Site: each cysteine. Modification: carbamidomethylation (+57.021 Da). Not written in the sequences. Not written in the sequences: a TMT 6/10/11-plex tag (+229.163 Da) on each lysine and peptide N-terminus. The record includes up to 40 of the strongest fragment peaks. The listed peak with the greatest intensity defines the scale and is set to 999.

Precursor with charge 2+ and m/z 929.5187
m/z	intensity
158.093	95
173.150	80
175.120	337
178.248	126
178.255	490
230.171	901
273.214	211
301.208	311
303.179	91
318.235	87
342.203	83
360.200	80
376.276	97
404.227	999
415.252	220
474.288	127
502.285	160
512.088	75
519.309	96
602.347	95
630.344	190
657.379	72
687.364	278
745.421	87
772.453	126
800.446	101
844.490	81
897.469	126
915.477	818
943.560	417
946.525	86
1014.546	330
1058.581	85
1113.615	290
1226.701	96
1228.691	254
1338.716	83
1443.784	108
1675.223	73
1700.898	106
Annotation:
175.120 → y1
303.179 → y3
404.227 → y4
745.421 → y7
844.490 → y8
943.560 → y9
1058.581 → y10
1228.691 → y12
1443.784 → y14
301.208 → b1
415.252 → b2
502.285 → b3
630.344 → b4
687.364 → b5
800.446 → b6
915.477 → b7
1014.546 → b8
1113.615 → b9
1226.701 → b10
158.093 → y1-NH3
897.469 → b7-H2O
273.214 → a1
474.288 → a3
602.347 → a4
772.453 → a6
342.203 → IID internal
230.171 → tag ion
Top candidate: ANSQGLDVVIIDTAGR
Est. probability: 99%
Other candidates: none
Modifications: only the fixed ones
Precursor error: +3.7 ppm
Protein match: Signal recognition particle protein (ffh, B8FRL7)
Residues: 177-192
Neutral mass: 1857.023 Da
Peptide ends: one end was not made by the enzyme

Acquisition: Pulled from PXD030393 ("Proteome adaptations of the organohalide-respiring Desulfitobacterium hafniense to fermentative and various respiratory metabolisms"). Material from Desulfitobacterium hafniense DCB-2 was analysed. Conditions of this sample: strain: DCB-2; material: cells; extract: OFF-Gel peptide fraction; fraction: 01. Protein cleavage by trypsin. Spectra were acquired by HCD fragmentation; the instrument was Orbitrap Fusion Lumos.